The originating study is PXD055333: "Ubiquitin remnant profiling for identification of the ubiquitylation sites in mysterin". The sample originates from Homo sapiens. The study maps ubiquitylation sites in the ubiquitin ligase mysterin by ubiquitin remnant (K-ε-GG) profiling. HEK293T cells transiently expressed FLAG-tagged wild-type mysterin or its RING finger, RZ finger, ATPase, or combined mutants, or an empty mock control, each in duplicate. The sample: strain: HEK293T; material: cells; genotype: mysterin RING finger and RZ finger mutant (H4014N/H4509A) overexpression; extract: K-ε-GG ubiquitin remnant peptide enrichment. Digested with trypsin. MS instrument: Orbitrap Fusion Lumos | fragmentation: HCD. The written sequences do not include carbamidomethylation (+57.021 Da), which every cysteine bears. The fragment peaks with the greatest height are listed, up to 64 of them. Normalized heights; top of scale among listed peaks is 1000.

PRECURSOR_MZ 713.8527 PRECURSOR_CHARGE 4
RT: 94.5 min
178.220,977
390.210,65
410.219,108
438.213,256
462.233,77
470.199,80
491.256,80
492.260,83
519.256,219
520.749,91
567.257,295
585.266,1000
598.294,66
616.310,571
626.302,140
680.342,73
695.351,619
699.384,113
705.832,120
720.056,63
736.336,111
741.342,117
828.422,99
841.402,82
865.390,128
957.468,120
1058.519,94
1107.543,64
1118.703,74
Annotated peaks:
390.210: y(3)
491.256: y(4)
520.749: b(9)-H2O++
699.384: b(6)
705.832: y(11)++
736.336: y(6)
741.342: y(12)++
828.422: b(7)
841.402: y(14)++
865.390: y(7)
957.468: b(8)
1058.519: b(9)
1107.543: y(8)
Candidates: {"NSDRLIEETISIAMATK[+114.0429]ENMTSQR": "99%"}
Calculated monoisotopic mass: 2851.3804 Da | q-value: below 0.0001 | Protein: Golgi SNAP receptor complex member 1 (GOSR1, O95249) | Residues: 172-195 | Measured neutral mass: 2851.382 Da | Order not shown by the fragments: N1-I6, S11-I12, M14-T16, N19-M20, S22-R24